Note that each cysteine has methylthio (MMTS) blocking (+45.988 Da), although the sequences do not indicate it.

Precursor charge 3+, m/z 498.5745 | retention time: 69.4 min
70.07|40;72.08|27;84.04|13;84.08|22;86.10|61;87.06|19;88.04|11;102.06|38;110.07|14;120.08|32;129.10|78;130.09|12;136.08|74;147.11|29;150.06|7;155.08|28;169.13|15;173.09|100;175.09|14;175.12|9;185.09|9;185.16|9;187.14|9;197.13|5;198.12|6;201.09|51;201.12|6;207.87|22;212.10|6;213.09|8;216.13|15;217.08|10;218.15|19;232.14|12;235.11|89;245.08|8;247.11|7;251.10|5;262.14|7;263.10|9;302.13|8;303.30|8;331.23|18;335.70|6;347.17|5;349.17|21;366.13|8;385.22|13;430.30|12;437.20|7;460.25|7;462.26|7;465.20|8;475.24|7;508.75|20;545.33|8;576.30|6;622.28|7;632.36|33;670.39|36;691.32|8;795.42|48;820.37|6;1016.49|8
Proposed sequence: DFSKPVEDNISDK
ID confidence: confident, 99%
Mods: none | Formula: C64H100N16O25 | Explained intensity: 45% | Neutral mass: 1492.702 Da
Labelled peaks: 70.07 is immonium P, 72.08 is immonium V, 84.04 is immonium E-H2O, 84.08 is immonium K-NH3, 86.10 is immonium L/I, 87.06 is immonium N, 88.04 is a_1, 102.06 is immonium E, 120.08 is immonium F, 129.10 is y_1-H2O, 130.09 is y_1-NH3, 147.11 is y_1, 235.11 is a_2, 262.14 is y_2, 263.10 is b_2, 349.17 is y_3, 460.25 is int. FSKP, 462.26 is y_4, 508.75 is y_9++, 576.30 is y_5, 691.32 is y_6, 820.37 is y_7, 1016.49 is y_9

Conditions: The sample was sourced from Mus musculus. Enzymatic digestion was performed using trypsin. MS2 fragmentation method: HCD.